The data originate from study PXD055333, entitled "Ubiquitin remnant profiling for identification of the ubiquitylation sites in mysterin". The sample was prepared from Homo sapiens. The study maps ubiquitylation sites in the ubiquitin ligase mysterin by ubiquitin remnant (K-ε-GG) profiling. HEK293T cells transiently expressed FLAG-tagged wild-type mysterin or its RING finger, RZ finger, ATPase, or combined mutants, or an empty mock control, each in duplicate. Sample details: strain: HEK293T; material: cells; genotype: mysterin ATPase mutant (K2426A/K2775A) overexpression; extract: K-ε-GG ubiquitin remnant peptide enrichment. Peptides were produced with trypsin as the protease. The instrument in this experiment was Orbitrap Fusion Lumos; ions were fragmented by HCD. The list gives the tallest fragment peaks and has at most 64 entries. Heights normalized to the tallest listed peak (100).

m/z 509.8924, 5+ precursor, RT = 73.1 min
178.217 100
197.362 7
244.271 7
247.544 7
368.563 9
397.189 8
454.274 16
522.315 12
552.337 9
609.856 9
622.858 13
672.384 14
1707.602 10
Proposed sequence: ILK[GG]QSMTLNLADPVGSLKPHLR
Assignment confidence: about even, 60%
Neutral mass: 2544.426 Da
Peaks accounted for:
- y10(3+), 368.56
- y8(2+), 454.27
- y4, 522.32
- y10(2+), 552.34
- y11(2+), 609.86